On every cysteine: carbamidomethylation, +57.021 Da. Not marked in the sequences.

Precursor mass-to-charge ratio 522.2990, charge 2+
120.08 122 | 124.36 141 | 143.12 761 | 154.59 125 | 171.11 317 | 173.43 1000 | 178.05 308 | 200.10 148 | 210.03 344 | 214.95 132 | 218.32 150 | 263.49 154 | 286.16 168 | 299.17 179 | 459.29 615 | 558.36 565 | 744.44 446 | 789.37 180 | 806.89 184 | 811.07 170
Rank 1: GLEWVAQIK
Probability correct: 0.99
Modifications: none
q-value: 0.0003
Protein match: Immunoglobulin heavy variable V6-7 (Ighv6-7, A0A0A6YWU3)
Observed mass: 1042.583 Da
Peak labels:
- a2, 143.12
- b2, 171.11
- AQ internal, 200.10
- WV internal, 286.16
- VAQ internal, 299.17
- y4, 459.29
- y5, 558.36
- y6, 744.44

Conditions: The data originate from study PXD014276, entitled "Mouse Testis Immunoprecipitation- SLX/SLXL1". The sample under study is from Mus musculus. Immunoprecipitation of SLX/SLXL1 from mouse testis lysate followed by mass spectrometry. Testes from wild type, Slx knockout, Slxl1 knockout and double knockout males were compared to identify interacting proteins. Experimental condition: material: testis lysate; treatment: SLX/SLXL1 antibody immunoprecipitation. The enzyme used for digestion was trypsin. Acquired with HCD fragmentation.